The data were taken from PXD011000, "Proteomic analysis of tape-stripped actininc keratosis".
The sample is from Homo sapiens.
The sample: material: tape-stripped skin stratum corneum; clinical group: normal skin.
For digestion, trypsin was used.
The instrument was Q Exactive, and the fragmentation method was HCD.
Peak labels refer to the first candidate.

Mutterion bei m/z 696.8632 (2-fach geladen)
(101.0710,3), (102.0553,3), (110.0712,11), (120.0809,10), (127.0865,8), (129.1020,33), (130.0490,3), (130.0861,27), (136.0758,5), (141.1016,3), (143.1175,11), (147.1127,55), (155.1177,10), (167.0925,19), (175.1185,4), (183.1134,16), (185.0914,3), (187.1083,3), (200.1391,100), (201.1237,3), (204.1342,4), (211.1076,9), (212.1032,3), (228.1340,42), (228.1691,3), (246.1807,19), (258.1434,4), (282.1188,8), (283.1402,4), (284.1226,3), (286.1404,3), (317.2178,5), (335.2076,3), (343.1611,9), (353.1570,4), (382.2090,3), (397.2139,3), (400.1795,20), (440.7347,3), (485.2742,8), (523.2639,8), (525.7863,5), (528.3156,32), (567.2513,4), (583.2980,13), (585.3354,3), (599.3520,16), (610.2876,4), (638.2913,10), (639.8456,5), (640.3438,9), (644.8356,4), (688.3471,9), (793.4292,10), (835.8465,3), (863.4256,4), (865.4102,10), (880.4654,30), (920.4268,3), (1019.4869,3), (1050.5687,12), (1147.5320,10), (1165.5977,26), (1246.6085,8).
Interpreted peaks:
| m/z | ion |
|---|---|
| 147.1127 | y1 +K |
| 246.1807 | y2 +V |
| 317.2178 | y3 +A |
| 528.3156 | y5 +PN |
| 599.3520 | y6 +A |
| 793.4292 | y7 +H(+57.02) |
| 397.2139 | y7^2 |
| 880.4654 | y8 +S |
| 440.7347 | y8^2 |
| 1050.5687 | y10 +GI |
| 525.7863 | y10^2 |
| 1165.5977 | y11 +D |
| 583.2980 | y11^2 |
| 639.8456 | y12^2 +L |
| 228.1340 | b2 +NL |
| 343.1611 | b3 +D |
| 400.1795 | b4 +G |
| 865.4102 | b8 |
| 1147.5320 | b11 +PNA |
| 1246.6085 | b12 +V |
| 129.1020 | y1-H2O |
| 130.0861 | y1-NH3 |
| 228.1691 | y2-H2O |
| 863.4256 | y8-NH3 |
| 211.1076 | b2-NH3 |
| 200.1391 | a2 |
| 688.3471 | prec-NH3^2 |
| 183.1134 | int IS-H2O |
| 201.1237 | int IS |
| 212.1032 | int PN |
| 258.1434 | int GIS |
| 282.1188 | int SH(+57.02) |
| 283.1402 | int APN |
| 286.1404 | int LDG |
| 353.1570 | int SH(+57.02)A |
| 382.2090 | int PNAV |
| 110.0712 | Imm-H |
Sequences that fit:
- NLDGISH(+57.02)APNAVK	0.90
Modified residues: carbamidomethylation on H7 | Molecular formula: C59H97N19O20 | Calculated monoisotopic mass: 1391.7157 Da | Intensity explained: 79% | Bond coverage: 11 of 12 | Protein: Gamma-glutamyl hydrolase (GGH, Q92820) | Position in protein: 254-266 | Taxon: Homo sapiens | Measured neutral mass: 1391.712 Da